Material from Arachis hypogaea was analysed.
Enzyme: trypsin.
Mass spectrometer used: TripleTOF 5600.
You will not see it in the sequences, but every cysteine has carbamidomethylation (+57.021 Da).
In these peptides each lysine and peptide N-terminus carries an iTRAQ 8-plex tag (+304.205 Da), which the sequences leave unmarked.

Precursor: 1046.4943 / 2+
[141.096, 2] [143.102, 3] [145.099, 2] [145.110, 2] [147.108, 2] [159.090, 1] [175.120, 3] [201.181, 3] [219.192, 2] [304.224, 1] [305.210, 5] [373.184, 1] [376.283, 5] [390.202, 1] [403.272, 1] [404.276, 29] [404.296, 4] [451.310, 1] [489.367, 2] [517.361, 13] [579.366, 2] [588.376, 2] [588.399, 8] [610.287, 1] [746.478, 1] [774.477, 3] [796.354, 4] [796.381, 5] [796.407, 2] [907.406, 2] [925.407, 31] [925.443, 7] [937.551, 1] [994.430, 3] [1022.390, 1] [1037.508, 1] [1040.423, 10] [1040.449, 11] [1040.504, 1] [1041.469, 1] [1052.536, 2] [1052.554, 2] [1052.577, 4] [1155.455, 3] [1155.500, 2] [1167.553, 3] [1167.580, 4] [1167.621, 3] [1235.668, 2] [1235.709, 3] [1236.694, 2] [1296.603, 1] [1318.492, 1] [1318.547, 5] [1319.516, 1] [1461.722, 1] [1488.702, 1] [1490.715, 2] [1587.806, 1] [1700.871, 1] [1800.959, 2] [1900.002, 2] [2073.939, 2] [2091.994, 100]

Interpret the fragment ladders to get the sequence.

Neutral mass 2090.974 Da (precursor m/z 1046.4943, 2+).

Take water plus a proton (19.018) as the start and read the y series from the C-terminus:
y1 175.120: +156.102 = R
y3 390.202: +215.082 = a mass that would fit N + T, or Q + S
y5 610.287: +220.085 = a mass that would fit G + Y
y6 796.381: +186.094 = W
y7 925.407: +129.026 = E
y8 1040.449: +115.042 = perhaps D
y10 1318.547: +278.098 = a mass that would fit D + Y, or F + M
The whole peptide (MH+) lies 773.43 above the last y ion, matching a gap, not read here

The b series goes from the N-terminus, and its starting value is a proton (1.007):
b1 404.276: +403.269 = V with the terminal +304.21
b2 517.361: +113.085 = L/I
b3 588.399: +71.038 = A
b4 774.477: +186.078 = W
b5 937.551: +163.074 = Y
b6 1052.577: +115.026 = D

Together the steps give VLAWYD[115.042 Da]EW[220.085 Da][215.082 Da]R, with each open stretch written as its mass. Any L could be I.

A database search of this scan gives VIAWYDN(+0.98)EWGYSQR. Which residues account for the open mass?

N(+0.98) accounts for the 115.042 gap (calc. 115.027).
GY accounts for the 220.085 gap (calc. 220.085).
SQ accounts for the 215.082 gap (calc. 215.091).
Total: 2091.000 Da calculated, 2090.974 Da from the precursor.

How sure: 0.99
Fragment annotation: y1 175.120; y3 390.202; y5 610.287; y6 796.381; y7 925.407; y8 1040.449; y9 1155.455; y10 1318.547; b1 404.276; b2 517.361; b3 588.399; b4 774.477; b5 937.551; b6 1052.577; b7 1167.580; y3-NH3 373.184; y7-H2O 907.406; a1 376.283; a2 489.367; a4 746.478; precursor-H2O²⁺ 1037.508; precursor 2091.994; immonium W 159.090; cleaved tag 305.210